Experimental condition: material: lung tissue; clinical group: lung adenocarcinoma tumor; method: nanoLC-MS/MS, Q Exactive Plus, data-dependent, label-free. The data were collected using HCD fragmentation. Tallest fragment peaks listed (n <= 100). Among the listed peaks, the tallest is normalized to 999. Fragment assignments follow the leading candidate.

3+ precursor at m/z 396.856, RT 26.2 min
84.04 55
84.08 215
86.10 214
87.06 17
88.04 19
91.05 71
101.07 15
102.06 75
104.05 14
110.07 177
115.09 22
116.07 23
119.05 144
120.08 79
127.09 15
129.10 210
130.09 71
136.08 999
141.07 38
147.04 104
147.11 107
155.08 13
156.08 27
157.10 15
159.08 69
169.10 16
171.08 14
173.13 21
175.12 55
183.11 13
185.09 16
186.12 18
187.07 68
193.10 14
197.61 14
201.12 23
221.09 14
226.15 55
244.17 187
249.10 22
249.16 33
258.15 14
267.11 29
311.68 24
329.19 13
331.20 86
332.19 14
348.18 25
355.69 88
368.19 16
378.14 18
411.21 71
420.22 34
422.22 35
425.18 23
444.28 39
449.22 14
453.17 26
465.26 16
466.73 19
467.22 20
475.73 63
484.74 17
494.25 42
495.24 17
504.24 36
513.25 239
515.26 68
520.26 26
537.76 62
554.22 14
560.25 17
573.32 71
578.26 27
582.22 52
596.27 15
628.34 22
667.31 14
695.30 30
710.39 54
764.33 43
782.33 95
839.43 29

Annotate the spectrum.
147.11 y1 +K, 244.17 y2 +P, 331.20 y3 +S, 444.28 y4 +L, 573.32 y5 +E, 710.39 y6 +H, 355.69 y6++, 839.43 y7 +E, 420.22 y7++, 484.74 y8++ +E, 513.25 y9++ +G, 221.09 b2 +YG, 129.10 y1-H2O, 130.09 y1-NH3, 226.15 y2-H2O, 157.10 y3-H2O++, 411.21 y7-H2O++, 475.73 y8-H2O++, 504.24 y9-H2O++, 193.10 a2, 159.08 int(GE-CO), 173.13 int(LS-CO), 183.11 int(LS-H2O), 185.09 int(SP), 187.07 int(GE), 201.12 int(LS), 249.10 int(EH-H2O), 267.11 int(EH), 453.17 int(GEEH), 467.22 int(HELS), 84.04 Imm-E-H2O, 84.08 Imm-K-NH3, 86.10 Imm-L/I, 102.06 Imm-E, 110.07 Imm-H, 136.08 Imm-Y

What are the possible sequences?
YGEEHELSPK - high

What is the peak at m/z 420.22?
The peak at m/z 420.22 is the ion y7++, which here means the last 7 residues (EHELSPK), charge 2+.

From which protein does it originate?
Laminin subunit alpha-4 (LAMA4, Q16363), residues 405 to 414.

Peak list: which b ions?
b2.

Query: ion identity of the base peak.
The ion Imm-Y accounts for m/z 136.08: the immonium ion of tyrosine.